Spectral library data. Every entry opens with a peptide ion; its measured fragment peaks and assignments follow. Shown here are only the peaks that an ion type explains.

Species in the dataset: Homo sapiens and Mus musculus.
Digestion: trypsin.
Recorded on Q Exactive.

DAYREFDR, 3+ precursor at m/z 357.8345
mz[102.056]=802 imm(E)
mz[112.087]=1505 imm(R-NH3)
mz[120.081]=5810 imm(F)
mz[136.076]=6806 imm(Y)
mz[158.092]=1499 y1-NH3+
mz[159.077]=6528 a2+
mz[175.119]=8920 y1+
mz[187.072]=854 b2+
mz[290.147]=1766 y2+
mz[352.679]=1617 y5-H2O++
mz[353.173]=1036 y5-NH3++
mz[361.683]=2312 y5++
mz[434.703]=880 y6-NH3++
mz[437.215]=1285 y3+
mz[443.215]=9999 y6++
mz[478.731]=2656 y7++
mz[548.246]=1250 y4-H2O+
mz[566.254]=1489 y4+
Assignment confidence: confident, 99%

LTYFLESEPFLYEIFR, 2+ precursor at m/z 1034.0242
mz[120.081]=1963 imm(F)
mz[136.075]=6620 imm(Y)
mz[175.119]=989 y1+
mz[187.144]=2024 a2+
mz[197.128]=1132 b2-H2O+
mz[215.138]=2226 b2+
mz[233.164]=1233 int FL-CO
mz[243.133]=989 int LE
mz[261.159]=1251 int FL
mz[265.118]=1146 int TY
mz[283.143]=1880 int YF-CO
mz[311.138]=1837 int YF
mz[322.185]=1016 y2+
mz[360.191]=3759 b3-H2O+
mz[378.202]=1346 b3+
mz[390.201]=553 int FLE
mz[394.173]=581 int TYF-H2O
mz[412.186]=1708 int TYF
mz[424.221]=620 int YFL
mz[435.271]=907 y3+
mz[497.278]=1377 a4+
mz[507.259]=702 b4-H2O+
mz[525.270]=1432 b4+
mz[553.263]=481 int YFLE
mz[564.313]=1189 y4+
mz[727.378]=1269 y5+
mz[840.453]=615 y6+
mz[987.528]=473 y7+
mz[1084.580]=9999 y8+
mz[1213.623]=1743 y9+
mz[1300.654]=4480 y10+
mz[1411.679]=566 y11-H2O+
mz[1429.699]=3654 y11+
mz[1542.774]=1886 y12+
mz[1689.862]=688 y13+
Assignment confidence: confident, 99%

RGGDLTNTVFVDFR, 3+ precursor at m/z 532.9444
mz[120.081]=5248 imm(F)
mz[158.093]=734 y1-NH3+
mz[175.119]=2284 y1+
mz[198.088]=1102 int TN-H2O
mz[216.098]=841 int TN
mz[291.654]=956 b6-H2O++
mz[305.161]=690 y2-NH3+
mz[322.188]=9999 y2+
mz[386.178]=3745 b4+
mz[399.199]=1582 b8-H2O++
mz[437.216]=1560 y3+
mz[499.263]=2602 b5+
mz[536.284]=1983 y4+
mz[582.303]=1581 b6-H2O+
mz[600.312]=2417 b6+
mz[683.352]=8686 y5+
mz[714.355]=2734 b7+
mz[782.421]=1629 y6+
mz[787.408]=972 a8+
mz[797.388]=2192 b8-H2O+
mz[815.402]=2710 b8+
Assignment confidence: confident, 99%

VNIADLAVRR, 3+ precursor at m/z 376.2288
mz[112.088]=1003 imm(R-NH3)
mz[158.093]=977 y1-NH3+
mz[175.119]=9999 y1+
mz[214.119]=1446 b2+
mz[307.709]=6645 y5++
mz[365.223]=1484 y6++
mz[400.741]=3872 y7++
mz[457.285]=4409 y8++
mz[505.792]=2820 y9-NH3++
mz[514.307]=4665 y9++
mz[712.406]=636 y6-NH3+
mz[783.450]=1295 y7-NH3+
Assignment confidence: confident, 99%

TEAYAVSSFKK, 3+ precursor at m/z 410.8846
mz[102.056]=1894 imm(E)
mz[120.081]=4333 imm(F)
mz[129.103]=9276 y1-H2O+
mz[130.086]=1723 y1-NH3+
mz[136.076]=9999 imm(Y)
mz[143.118]=1026 int AV-CO
mz[147.113]=2641 y1+
mz[171.113]=831 int AV
mz[203.103]=5327 a2+
mz[207.113]=5512 int AY-CO
mz[231.097]=2905 b2+
mz[235.108]=3210 int AY
mz[275.209]=1194 y2+
mz[276.171]=1467 int FK
mz[298.675]=829 y5++
mz[302.135]=1747 b3+
mz[306.145]=1416 int AYA
mz[422.277]=1066 y3+
mz[509.309]=1321 y4+
mz[596.340]=4792 y5+
mz[695.412]=1826 y6+
mz[766.447]=2810 y7+
Assignment confidence: confident, 99%